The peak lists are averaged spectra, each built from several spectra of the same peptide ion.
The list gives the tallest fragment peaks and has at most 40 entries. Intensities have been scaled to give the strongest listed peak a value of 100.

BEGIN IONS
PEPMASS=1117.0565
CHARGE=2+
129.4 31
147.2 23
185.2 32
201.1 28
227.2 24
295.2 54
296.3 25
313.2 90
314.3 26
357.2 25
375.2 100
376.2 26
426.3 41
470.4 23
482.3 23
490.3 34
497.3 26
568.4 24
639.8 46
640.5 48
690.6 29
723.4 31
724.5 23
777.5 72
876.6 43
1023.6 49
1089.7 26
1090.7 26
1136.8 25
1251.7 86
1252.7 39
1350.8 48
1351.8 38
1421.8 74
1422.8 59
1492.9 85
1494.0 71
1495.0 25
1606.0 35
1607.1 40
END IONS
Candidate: EGEPSQLAAVDIFVSTVDPMK [99%]
Calculated monoisotopic mass: 2232.0984 Da | Order taken from the database: E1-Q6, T16-V17, P19-M20
Fragment ions: 375.2 = y3; 1251.7 = y11; 1492.9 = y14; 1421.8 = y13; 777.5 = y7; 1494.0 = y14 M+1; 1422.8 = y13 M+1; 1023.6 = y9; 1350.8 = y12; 876.6 = y8; 1607.1 = y15 M+1; 1252.7 = y11 M+1; 1351.8 = y12 M+1; 1606.0 = y15; 490.3 = y4; 723.4 = b7-H2O; 690.6 = y6; 376.2 = y3 M+1; 1136.8 = y10; 357.2 = y3-H2O; 147.2 = y1; 482.3 = b5-H2O

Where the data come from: Species sampled: Zea mays. Peptide fragmentation: HCD. The fragment scans are low resolution (about ±0.5 m/z).